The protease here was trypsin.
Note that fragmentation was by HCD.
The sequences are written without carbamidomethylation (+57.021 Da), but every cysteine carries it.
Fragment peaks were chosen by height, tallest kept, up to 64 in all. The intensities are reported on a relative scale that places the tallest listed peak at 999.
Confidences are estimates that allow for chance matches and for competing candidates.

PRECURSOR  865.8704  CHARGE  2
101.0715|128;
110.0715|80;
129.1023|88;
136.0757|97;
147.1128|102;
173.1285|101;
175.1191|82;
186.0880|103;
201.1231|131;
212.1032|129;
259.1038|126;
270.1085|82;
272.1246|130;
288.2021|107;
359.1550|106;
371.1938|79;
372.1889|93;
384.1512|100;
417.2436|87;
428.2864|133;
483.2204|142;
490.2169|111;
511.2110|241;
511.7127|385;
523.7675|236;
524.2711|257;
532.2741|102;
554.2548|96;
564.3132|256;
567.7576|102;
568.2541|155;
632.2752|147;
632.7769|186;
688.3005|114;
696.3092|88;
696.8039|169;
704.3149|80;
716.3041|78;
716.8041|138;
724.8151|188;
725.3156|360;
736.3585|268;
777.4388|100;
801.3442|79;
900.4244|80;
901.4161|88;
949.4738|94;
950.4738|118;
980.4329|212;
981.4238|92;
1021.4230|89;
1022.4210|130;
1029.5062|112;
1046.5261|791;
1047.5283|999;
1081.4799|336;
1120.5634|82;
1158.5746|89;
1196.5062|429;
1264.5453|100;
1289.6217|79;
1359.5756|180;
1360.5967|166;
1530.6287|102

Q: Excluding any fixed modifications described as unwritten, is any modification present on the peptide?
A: The answer is no.

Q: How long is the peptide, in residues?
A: Number of residues: 15.

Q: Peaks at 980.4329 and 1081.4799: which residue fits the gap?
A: Observed difference: 101.0470. Matching residue: threonine (T). Residue mass: 101.0477.

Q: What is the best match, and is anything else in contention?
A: ISGNYDTDEGFDELR, 90%

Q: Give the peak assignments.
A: y10 1196.5062; y9 1081.4799; y6 736.3585; y8 980.4329; y11 1359.5756; b6-H2O 632.2752; b2 201.1231; internal SGN 259.1038; y2 288.2021; y4 532.2741; y13 1530.6287; a2 173.1285; immonium Y 136.0757; b4 372.1889; y3 417.2436; y1 175.1191

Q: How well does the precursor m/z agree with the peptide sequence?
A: The m/z calculates to 865.8788, so the error is -9.7 ppm.

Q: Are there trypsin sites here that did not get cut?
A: None were missed.

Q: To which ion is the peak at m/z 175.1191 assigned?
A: The annotation at m/z 175.1191 is y1, which stands for the last residue (R), charge 1+.

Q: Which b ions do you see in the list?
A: b2 and b4.